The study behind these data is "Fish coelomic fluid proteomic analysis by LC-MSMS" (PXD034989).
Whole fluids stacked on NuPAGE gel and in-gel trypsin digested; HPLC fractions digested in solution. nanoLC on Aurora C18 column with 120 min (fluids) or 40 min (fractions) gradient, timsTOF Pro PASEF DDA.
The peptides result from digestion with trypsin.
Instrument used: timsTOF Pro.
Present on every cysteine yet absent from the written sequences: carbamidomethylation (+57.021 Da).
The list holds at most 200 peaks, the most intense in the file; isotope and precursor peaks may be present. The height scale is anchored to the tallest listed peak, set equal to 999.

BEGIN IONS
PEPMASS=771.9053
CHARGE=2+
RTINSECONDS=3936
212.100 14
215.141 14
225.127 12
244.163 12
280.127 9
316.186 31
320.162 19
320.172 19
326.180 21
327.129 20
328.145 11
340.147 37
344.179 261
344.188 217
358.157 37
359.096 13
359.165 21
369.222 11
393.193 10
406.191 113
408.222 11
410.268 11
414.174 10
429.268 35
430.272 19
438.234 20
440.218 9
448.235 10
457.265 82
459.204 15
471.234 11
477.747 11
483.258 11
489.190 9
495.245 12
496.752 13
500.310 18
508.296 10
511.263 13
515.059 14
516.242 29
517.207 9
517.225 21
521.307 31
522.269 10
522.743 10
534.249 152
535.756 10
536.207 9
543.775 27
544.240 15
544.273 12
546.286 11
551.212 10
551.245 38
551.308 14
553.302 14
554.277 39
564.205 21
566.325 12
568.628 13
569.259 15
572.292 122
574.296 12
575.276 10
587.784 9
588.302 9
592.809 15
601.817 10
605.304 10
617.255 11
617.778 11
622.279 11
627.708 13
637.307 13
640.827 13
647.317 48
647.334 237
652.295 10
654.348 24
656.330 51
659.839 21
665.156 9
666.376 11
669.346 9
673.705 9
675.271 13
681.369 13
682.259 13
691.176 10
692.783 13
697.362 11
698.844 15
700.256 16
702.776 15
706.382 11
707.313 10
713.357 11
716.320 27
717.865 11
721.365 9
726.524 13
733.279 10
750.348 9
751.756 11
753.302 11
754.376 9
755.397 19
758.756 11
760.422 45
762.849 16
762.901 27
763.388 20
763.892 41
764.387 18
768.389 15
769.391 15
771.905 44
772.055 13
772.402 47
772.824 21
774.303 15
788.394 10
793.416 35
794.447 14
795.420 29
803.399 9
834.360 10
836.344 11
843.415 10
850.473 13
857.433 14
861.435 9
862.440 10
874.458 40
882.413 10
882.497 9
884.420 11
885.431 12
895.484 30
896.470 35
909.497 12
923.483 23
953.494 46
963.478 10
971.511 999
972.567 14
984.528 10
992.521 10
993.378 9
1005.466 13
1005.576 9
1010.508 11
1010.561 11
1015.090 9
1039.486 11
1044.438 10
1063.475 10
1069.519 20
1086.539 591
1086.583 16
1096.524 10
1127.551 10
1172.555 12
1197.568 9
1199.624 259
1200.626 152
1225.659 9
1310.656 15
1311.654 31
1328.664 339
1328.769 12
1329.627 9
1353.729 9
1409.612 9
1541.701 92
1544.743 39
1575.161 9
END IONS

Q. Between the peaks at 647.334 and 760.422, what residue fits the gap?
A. Gap: 113.088 | Match: leucine or isoleucine (L/I) | Residue mass: 113.084

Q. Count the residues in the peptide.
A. 14 residues in total.

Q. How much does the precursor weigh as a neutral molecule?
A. 1541.796 Da, from (m/z − 1.00728) × 2.

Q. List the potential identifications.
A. TIEIDPNLLQSDGK (99%)

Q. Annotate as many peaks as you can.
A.
ion	m/z
y(9)	971.511
y(10)	1086.539
y(12)	1328.664
b(3)	344.179
y(11)	1199.624
y(6)	647.334
y(5)	534.249
y(11) M+1	1200.626
b(5)	572.292
y(4)	406.191
b(4)	457.265
y(12)-NH3^2+	656.330
parent^2+ M+1	772.402
y(9)-H2O	953.494
y(7)	760.422
parent^2+	771.905
y(8)	874.458
b(5)-H2O	554.277
int(EID-H2O)	340.147
int(EID)	358.157
a(4)	429.268
b(8)	896.470
a(3)	316.186
y(12)-NH3	1311.654
y(5)-H2O	516.242
parent-H2O^2+	762.901
y(10)^2+	543.775
y(5)-NH3	517.225
parent-NH3^2+	763.388
y(10)-NH3	1069.519
int(DPN)	327.129
a(4) M+1	430.272
y(12)-H2O	1310.656
b(2)	215.141
y(8)-NH3	857.433
y(10)^2+ M+1	544.273
int(PNLLQ)	566.325
y(9)-NH3^2+	477.747
b(9)-NH3	992.521
b(6)	669.346

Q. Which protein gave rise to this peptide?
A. Complement component c3b, tandem duplicate 2 (LOC109047018, A0A8C2FSH7, Cyprinus carpio), residues 97 to 110.

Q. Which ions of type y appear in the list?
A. y4, y5, y6, y7, y8, y9, y10, y11 and y12.